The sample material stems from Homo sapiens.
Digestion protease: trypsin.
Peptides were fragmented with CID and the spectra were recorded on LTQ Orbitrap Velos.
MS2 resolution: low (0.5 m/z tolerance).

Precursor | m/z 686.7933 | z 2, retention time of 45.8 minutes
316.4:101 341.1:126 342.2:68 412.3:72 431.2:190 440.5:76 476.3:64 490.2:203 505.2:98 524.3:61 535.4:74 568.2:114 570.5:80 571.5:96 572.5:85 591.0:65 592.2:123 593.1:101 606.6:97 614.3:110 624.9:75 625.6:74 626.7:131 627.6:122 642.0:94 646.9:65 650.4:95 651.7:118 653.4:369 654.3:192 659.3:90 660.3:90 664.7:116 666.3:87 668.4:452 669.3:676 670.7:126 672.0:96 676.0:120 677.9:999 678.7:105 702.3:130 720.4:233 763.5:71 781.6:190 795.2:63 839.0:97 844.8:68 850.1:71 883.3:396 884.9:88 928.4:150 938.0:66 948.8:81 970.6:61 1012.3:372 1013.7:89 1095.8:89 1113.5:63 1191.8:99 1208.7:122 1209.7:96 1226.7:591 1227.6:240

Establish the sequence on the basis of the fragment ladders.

The precursor ion at m/z 686.7933 carries charge 2+, so its neutral mass is 1371.572 Da.

Series: y; read from: C-terminus; start: water plus a proton (19.018):
y ion 490.2: +471.2 = residues left unassigned
y ion 653.4: +163.2 = Y
y ion 781.6: +128.2 = K/Q
y ion 928.4: +146.8 = perhaps F, or M(+15.99)
From: last y ion; to: whole peptide (MH+); difference: 444.2 = residues left unassigned

b series, reading in from the N-terminus, initial value a proton (1.007):
b ion 316.4: +315.4 = a gap, perhaps E + W
b ion 592.2: +275.8 = a gap, perhaps E + F, or E + M(+15.99), or L/I + Y
b ion 720.4: +128.2 = K/Q
b ion 883.3: +162.9 = Y
b ion 1012.3: +129.0 = E
b ion 1113.5: +101.2 = T
b ion 1226.7: +113.2 = L/I
The gap from the last b ion to the whole peptide (MH+, less water) is 127.9, which corresponds to K/Q

Joining the ladders at b 316.4 and y 928.4: 128.8 = E

The steps fix <315.4>E<146.8>(K/Q)YETL(K/Q), where a mass stands for residues that they leave open. Each L may be isoleucine.

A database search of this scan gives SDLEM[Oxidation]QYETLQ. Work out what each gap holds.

315.4 Da is SDL, whose residues add up to 315.143.
146.8 Da is M[Oxidation], whose residues add up to 147.035.
Total: 1371.586 Da calculated, 1371.572 Da from the precursor.

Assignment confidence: very high, 99%
Peak identities: y4+ 490.2, y5+ 653.4, y6+ 781.6, y7+ 928.4, b3+ 316.4, b5+ 592.2, b6+ 720.4, b7+ 883.3, b8+ 1012.3, b9+ 1113.5, b10+ 1226.7, y6-H2O+ 763.5, b6-H2O+ 702.3, b10-H2O+ 1208.7, prec-H2O++ 677.9, y5+ iso1 654.3, b10-H2O+ iso1 1209.7, b10+ iso1 1227.6